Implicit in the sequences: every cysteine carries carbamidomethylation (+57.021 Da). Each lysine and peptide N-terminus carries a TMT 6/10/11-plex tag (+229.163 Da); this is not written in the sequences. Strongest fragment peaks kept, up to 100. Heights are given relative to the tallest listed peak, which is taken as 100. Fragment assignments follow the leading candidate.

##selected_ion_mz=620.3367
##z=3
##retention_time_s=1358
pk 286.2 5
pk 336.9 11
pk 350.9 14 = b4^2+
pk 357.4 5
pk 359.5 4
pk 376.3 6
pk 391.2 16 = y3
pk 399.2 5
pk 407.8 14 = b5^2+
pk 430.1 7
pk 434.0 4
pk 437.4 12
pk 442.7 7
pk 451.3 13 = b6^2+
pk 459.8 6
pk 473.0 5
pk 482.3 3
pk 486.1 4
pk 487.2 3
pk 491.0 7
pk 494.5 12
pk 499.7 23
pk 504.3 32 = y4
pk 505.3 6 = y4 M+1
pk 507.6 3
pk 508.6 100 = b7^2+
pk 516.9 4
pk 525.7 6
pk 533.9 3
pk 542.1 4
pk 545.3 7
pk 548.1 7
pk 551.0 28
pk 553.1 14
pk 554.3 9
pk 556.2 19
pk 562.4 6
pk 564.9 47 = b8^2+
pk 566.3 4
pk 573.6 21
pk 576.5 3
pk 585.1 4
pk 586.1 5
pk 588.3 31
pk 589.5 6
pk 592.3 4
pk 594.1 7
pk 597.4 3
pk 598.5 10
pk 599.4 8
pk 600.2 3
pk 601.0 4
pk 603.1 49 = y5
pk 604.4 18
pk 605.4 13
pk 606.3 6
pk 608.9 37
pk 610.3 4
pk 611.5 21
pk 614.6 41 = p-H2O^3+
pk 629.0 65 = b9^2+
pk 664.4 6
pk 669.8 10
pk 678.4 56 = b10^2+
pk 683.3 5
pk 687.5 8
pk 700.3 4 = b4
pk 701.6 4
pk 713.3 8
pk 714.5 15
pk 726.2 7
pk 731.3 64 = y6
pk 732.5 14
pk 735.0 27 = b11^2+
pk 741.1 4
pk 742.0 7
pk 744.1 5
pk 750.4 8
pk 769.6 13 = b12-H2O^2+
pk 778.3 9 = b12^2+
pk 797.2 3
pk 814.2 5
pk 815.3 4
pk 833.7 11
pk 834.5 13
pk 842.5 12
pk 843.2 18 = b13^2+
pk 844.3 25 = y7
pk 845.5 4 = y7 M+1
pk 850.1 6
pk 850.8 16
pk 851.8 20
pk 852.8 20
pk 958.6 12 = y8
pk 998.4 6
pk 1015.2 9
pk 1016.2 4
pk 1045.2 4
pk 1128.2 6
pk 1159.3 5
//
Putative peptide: RANENSNIQVLSER - 0.99
Modifications: only the fixed ones | Chemical formula: C73[13C]4H132N25[15N]O27 | Monoisotopic mass: 1857.9860 Da | Share of listed intensity explained: 47% | Bonds covered: 10 of 13

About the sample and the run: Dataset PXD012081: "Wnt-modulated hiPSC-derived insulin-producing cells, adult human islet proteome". Sample organism: Homo sapiens. Recorded for this sample: run type: fraction series; material: hiPSC-derived pancreatic endocrine cells and adult pancreatic islets (mixed in TMT pool); extract: basic pH reversed-phase peptide fraction. Proteins were digested with trypsin. Tandem mass spectra were obtained on Orbitrap Fusion by means of CID fragmentation. The fragment scans are low resolution (about ±0.5 m/z).